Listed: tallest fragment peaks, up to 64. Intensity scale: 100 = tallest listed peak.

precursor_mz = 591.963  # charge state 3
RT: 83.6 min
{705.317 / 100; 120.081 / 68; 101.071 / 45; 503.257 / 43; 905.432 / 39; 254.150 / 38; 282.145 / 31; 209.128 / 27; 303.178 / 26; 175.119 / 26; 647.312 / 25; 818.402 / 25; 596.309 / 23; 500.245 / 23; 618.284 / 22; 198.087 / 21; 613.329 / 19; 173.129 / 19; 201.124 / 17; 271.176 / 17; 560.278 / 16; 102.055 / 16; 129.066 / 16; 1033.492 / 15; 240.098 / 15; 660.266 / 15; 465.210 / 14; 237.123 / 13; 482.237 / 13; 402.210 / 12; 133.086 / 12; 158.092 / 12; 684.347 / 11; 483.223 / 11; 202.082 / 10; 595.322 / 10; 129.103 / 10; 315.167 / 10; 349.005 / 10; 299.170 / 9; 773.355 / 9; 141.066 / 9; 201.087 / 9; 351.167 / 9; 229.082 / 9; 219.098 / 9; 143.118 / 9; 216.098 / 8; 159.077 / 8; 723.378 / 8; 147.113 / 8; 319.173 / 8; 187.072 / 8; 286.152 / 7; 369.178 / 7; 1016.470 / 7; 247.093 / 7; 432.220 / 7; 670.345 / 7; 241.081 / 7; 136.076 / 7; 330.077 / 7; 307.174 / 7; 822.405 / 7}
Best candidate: [Carbamidomethyl]-QISNLQQSISDAEQR [45%]
Measured neutral mass: 1772.867 Da
Peak labels:
y6 705.317
Imm-Q 101.071
y4 503.257
y8 905.432
b2-NH3 282.145
y2 303.178
y1 175.119
y7 818.402
b5-NH3 596.309
b4 500.245
y5 618.284
internal QS-H2O 198.087
b5 613.329
internal IS-CO 173.129
internal IS 201.124
a2 271.176
Imm-E 102.055
y9 1033.492
b4-H2O 482.237
a1 158.092
b4-NH3 483.223
internal SN 202.082
b5-H2O 595.322
internal ISN 315.167
b2 299.170
internal AE 201.087
internal QS 216.098
internal DA-CO 159.077
b6-H2O 723.378
internal DA 187.072
y2-NH3 286.152
b3-NH3 369.178
y9-NH3 1016.470
y3 432.220

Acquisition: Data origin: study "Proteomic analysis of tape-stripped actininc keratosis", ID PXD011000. The sample analysed here came from Homo sapiens. Sample details: material: skin stratum corneum (tape strip); clinical group: actinic keratosis lesion. Protease: trypsin. Tandem mass spectra were obtained on Q Exactive by means of HCD fragmentation.